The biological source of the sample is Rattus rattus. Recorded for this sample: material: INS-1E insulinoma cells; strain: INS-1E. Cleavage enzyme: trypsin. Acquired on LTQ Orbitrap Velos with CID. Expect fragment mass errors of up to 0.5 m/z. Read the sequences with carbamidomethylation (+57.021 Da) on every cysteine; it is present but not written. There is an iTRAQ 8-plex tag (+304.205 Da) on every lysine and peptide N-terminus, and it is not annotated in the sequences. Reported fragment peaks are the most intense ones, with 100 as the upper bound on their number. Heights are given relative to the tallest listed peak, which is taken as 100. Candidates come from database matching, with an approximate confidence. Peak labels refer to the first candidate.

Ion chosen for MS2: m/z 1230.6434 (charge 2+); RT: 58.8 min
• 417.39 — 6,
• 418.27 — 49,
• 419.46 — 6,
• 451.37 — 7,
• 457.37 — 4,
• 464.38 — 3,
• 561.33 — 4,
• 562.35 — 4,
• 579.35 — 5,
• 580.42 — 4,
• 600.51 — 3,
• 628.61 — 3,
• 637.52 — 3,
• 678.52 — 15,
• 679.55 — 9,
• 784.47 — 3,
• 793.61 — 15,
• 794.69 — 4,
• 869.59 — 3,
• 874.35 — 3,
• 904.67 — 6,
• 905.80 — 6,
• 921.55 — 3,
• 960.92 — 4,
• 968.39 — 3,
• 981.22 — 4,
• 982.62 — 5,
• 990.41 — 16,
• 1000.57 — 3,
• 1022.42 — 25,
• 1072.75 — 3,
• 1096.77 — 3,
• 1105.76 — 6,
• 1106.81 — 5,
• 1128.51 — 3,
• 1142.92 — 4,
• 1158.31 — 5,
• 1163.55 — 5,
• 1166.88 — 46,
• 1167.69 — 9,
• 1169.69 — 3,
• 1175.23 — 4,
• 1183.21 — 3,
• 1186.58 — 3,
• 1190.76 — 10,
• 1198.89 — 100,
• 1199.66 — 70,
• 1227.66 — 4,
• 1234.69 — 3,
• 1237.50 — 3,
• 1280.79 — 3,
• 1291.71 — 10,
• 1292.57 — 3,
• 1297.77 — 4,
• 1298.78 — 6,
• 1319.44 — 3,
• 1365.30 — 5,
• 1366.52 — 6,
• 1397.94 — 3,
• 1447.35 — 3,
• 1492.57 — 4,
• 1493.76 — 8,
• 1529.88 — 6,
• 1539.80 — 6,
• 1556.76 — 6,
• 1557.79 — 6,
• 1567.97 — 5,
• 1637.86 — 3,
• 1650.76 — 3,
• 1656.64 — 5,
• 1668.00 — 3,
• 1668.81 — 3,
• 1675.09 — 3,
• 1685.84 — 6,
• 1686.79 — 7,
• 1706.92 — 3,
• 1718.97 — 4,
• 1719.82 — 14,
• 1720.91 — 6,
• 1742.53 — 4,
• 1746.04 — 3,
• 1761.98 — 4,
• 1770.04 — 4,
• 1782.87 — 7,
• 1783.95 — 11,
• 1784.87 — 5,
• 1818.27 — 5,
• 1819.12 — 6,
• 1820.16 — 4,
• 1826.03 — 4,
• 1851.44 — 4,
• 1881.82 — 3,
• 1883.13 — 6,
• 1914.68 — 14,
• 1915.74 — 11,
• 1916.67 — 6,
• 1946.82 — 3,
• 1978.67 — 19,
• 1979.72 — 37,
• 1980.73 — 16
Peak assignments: {"y1": 451.37, "y2": 579.35, "y3": 678.52, "y4": 793.61, "y5": 921.55, "y7": 1169.69, "y8": 1297.77, "y10": 1556.76, "y11": 1685.84, "b1": 418.27, "b3": 628.61, "b8": 1291.71, "b12": 1782.87, "y2-H2O": 561.33, "b11-NH3": 1650.76, "a3": 600.51, "y6 or y14(2+)": 1022.42, "b1 13C": 419.46, "y4 13C": 794.69, "b8 13C": 1292.57, "y10 13C": 1557.79, "y11 13C": 1686.79}
Hits:
- LPLM(+15.99)ECVQM(+15.99)TQDVQK (confidence 99%)
Mods: oxidation on M4 and oxidation on M9
Elemental formula: C90[13C]14H178N26[15N]2O33S3
Precursor mass error: +1.6 ppm
Protein match: ATP-dependent 6-phosphofructokinase, platelet type (Pfkp, P47860)
Location: 355-369
Order not shown by the fragments: P2-L3, C6-V7, M9-T10